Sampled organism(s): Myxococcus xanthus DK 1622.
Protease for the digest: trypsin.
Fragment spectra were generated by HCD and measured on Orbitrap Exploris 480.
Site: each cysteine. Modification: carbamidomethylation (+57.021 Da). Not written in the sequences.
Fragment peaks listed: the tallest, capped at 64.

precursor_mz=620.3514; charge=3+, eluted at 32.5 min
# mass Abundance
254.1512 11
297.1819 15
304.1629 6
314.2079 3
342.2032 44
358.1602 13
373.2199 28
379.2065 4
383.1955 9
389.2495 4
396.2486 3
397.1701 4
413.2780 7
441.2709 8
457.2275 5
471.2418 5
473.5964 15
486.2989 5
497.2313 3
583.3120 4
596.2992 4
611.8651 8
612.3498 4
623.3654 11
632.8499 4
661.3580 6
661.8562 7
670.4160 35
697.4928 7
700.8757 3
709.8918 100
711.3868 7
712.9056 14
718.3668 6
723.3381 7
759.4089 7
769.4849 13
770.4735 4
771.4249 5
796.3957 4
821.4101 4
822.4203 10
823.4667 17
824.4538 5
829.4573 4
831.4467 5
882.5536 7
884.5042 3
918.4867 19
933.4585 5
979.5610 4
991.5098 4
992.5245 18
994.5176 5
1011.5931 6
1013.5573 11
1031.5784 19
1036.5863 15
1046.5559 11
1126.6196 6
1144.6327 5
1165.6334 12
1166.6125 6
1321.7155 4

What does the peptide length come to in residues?
A total of 18 residues.

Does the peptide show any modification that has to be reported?
Yes (deamidation on N1).

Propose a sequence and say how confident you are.
1. N(deam)LLVPGVEGGVTVHIPTR	95%

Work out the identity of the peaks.
709.8918: y14^2
342.2032: b3
373.2199: y3
823.4667: b8
1036.5863: b11
1165.6334: y11
623.3654: y5
254.1512: int. VPG
383.1955: int. PGVE
441.2709: b4
413.2780: a4
661.8562: y13^2 isotope
661.3580: y13^2
486.2989: y4
979.5610: y9
632.8499: y12^2
1321.7155: y13
583.3120: y11^2
314.2079: a3
700.8757: y14-18^2

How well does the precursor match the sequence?
The mass error is +0.6 ppm, as the calculated m/z is 620.3510.

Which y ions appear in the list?
y3, y4, y5, y9, y11, y12, y13 and y14.

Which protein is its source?
Aconitate hydratase (acnA, Q1DCK3), residues 745 to 762.